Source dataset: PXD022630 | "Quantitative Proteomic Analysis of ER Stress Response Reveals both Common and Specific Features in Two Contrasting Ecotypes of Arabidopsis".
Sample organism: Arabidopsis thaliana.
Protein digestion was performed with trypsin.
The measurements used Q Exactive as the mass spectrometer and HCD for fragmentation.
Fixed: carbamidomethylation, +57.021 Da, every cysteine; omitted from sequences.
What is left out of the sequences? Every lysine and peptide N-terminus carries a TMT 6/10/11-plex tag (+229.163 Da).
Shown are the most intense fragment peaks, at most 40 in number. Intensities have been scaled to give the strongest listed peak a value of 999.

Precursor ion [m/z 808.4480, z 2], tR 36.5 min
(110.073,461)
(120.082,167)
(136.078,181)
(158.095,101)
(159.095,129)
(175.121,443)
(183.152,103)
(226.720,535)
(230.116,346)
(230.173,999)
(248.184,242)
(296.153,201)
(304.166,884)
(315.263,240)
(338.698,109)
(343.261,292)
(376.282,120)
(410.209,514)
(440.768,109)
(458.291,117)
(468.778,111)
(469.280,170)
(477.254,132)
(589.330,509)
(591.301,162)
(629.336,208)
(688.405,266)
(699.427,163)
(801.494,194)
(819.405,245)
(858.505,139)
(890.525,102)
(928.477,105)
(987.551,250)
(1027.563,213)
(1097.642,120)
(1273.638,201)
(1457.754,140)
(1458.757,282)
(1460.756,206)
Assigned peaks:
175.121 → y1
304.166 → y2
629.336 → y5
928.477 → y8
1027.563 → y9
1273.638 → y11
343.261 → b1
589.330 → b3
688.405 → b4
801.494 → b5
858.505 → b6
987.551 → b7
158.095 → y1-NH3
315.263 → a1
230.173 → tag ion
Best match: IMN[Deamidated]VLGEPIDER - high, 98%
Modified residues: deamidation on N3 | Molecular formula: C67[13C]4H119N16[15N]O23S | Calculated monoisotopic mass: 1614.8490 Da | Precursor error: +20.1 ppm | Share of listed intensity explained: 49% | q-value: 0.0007 | Order taken from the database: M2-N3, P8-D10